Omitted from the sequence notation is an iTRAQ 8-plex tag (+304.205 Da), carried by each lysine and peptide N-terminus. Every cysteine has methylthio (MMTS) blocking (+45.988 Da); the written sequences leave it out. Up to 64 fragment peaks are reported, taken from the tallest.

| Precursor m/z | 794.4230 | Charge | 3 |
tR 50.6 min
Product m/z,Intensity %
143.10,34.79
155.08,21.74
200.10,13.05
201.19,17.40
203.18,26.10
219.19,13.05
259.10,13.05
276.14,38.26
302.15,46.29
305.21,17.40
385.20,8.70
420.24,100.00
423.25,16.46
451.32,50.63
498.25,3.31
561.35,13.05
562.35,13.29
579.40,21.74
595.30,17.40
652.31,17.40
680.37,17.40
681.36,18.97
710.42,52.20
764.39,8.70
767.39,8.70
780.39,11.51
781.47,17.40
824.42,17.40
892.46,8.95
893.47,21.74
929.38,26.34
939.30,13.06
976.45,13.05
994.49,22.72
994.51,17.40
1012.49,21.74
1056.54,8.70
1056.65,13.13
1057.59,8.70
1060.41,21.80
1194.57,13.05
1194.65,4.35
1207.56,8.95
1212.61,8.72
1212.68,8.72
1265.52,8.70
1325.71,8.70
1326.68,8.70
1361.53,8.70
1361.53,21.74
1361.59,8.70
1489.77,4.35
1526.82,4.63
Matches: {"DPYSGSTISLFQAMQK": "confident"}
Modifications: only the fixed ones
Elemental formula: C92[13C]14H169N25[15N]2O32S
Bonds covered: 10 of 15
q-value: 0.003
Protein match: Plectin (PLEC, Q15149)
Precursor neutral mass: 2380.247 Da
Residues the ladder does not order: P2-Y3, S6-T7, I8-S9, F11-Q12, M14-Q15
Peak labels: 451.32 (y1) | 710.42 (y3) | 781.47 (y4) | 420.24 (b1) | 680.37 (b3) | 767.39 (b4) | 824.42 (b5) | 1012.49 (b7) | 1212.61 (b9) | 1325.71 (b10) | 562.35 (y2-NH3) | 994.49 (b7-H2O) | 1194.57 (b9-H2O)

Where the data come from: Sample organism: Homo sapiens. The sample: strain: Calu-3; material: cells. Proteolytic enzyme: trypsin. Data acquired on TripleTOF 5600.